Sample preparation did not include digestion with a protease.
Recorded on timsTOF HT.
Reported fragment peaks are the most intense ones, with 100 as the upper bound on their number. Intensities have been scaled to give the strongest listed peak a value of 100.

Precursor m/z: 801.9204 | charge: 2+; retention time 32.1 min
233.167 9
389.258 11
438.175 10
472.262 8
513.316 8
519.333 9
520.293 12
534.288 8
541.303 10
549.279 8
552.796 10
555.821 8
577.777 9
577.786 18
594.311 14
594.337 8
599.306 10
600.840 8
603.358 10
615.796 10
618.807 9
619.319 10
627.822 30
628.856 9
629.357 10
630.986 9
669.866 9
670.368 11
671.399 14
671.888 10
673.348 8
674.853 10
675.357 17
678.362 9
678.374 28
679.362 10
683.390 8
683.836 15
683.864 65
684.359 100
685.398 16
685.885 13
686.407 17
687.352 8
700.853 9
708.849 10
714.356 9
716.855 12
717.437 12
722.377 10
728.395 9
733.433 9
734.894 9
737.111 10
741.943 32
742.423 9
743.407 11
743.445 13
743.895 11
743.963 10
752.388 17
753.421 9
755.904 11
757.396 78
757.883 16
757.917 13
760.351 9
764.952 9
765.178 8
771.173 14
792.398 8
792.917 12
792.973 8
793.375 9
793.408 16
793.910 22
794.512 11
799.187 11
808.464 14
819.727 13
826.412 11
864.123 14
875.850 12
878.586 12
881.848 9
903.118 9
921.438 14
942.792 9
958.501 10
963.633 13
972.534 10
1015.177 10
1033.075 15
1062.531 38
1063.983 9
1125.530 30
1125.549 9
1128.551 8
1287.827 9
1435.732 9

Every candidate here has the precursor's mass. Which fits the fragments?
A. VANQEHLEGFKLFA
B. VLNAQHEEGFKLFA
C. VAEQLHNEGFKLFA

The answer is C. Ion matches (b and y): 7 for A, 6 for B and 10 for C.

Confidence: almost certain
Ion assignments: 1062.531 (y9), 716.855 (y12²⁺), 752.388 (y13²⁺), 541.303 (b5), 678.362 (b6), 792.398 (b7), 921.438 (b8), 1125.530 (b10), 683.864 (b12²⁺), 757.396 (b13²⁺), 618.807 (b11-NH3²⁺), 674.853 (b12-H2O²⁺), 675.357 (b12-NH3²⁺), 792.917 (p-H2O²⁺), 793.408 (p-NH3²⁺), 389.258 (internal FKL), 438.175 (internal HNEG), 793.910 (p-NH3²⁺ M+1)